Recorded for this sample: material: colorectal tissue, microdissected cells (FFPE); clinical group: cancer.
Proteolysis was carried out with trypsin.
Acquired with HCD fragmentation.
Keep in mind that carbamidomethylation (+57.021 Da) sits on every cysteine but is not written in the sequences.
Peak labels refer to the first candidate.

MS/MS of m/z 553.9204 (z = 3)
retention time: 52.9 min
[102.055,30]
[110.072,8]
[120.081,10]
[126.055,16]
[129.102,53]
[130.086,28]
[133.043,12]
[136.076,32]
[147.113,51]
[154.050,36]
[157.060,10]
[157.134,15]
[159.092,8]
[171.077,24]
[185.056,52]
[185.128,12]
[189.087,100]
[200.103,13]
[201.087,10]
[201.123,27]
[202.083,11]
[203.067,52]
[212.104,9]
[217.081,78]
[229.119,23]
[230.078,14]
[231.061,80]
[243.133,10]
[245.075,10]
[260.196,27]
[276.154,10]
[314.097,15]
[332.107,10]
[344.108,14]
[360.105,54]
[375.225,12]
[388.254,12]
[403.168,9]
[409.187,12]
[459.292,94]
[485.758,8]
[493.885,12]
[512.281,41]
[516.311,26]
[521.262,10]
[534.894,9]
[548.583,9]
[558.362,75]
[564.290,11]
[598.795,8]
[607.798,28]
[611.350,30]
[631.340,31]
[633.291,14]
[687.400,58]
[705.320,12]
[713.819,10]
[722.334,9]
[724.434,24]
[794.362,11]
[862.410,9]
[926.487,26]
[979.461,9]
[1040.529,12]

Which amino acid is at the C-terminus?
Lysine [K].

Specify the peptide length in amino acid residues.
A total of 15 residues.

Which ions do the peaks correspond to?
y1	147.113
y2	276.154
y3	375.225
y4	512.281
y5	611.350
y6	724.434
y8	926.487
y9	1040.529
y10^2+	564.290
y11^2+	607.798
y13^2+	722.334
b2	217.081
b3	332.107
y1-18	129.102
y1-17	130.086
y11-18^2+	598.795
y13-17^2+	713.819
b3-18	314.097
a2	189.087
immonium E	102.055
immonium H	110.072

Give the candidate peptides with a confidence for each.
* SEN[+0.9840]NSSNSDIVHVEK 0.90
* SENN[+0.9840]SSNSDIVHVEK 0.10
The peaks do not settle the modification site.

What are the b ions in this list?
b2 and b3.